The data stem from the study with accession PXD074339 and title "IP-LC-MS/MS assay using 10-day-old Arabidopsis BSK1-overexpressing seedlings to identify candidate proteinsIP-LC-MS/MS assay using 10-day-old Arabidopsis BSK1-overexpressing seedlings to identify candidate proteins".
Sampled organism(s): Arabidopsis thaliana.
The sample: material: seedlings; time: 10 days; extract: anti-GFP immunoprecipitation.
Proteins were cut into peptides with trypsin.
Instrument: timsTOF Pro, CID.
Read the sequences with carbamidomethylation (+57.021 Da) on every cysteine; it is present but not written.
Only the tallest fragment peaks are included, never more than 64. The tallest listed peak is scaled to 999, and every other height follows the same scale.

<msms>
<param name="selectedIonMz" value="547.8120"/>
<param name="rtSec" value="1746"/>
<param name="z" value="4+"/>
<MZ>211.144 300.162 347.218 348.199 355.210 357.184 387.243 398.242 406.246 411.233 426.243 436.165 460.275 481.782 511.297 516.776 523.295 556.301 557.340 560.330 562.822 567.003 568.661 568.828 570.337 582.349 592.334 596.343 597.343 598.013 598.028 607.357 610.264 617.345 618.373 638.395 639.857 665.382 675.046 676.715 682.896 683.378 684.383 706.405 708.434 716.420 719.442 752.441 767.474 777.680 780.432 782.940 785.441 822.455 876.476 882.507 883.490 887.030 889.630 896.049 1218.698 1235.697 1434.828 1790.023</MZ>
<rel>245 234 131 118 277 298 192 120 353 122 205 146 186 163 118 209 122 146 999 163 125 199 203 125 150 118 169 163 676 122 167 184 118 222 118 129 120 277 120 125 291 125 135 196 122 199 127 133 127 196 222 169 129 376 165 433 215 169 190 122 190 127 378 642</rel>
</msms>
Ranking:
- AVEVPKEAPKEKPLDPIAEK: 90%
Mods: none
Theoretical neutral mass: 2187.2151 Da
Precursor mass error: +1.7 ppm
Explained intensity: 32%
Cleavages seen: 9 of 19
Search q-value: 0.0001
Observed mass: 2187.219 Da
Residues whose order the peaks leave open: V2-E3, P5-K6, E7-A8, P9-K12, L14-D15, I17-K20
Matched peaks: 460.275 (y4); 557.340 (y5); 785.441 (y7); 882.507 (y8); 682.896 (y12^2); 782.940 (y14^2); 1790.023 (y16); 597.343 (y16^3); 706.405 (y19^3); 300.162 (b3); 607.357 (b6-NH3); 523.295 (PKEAP internal)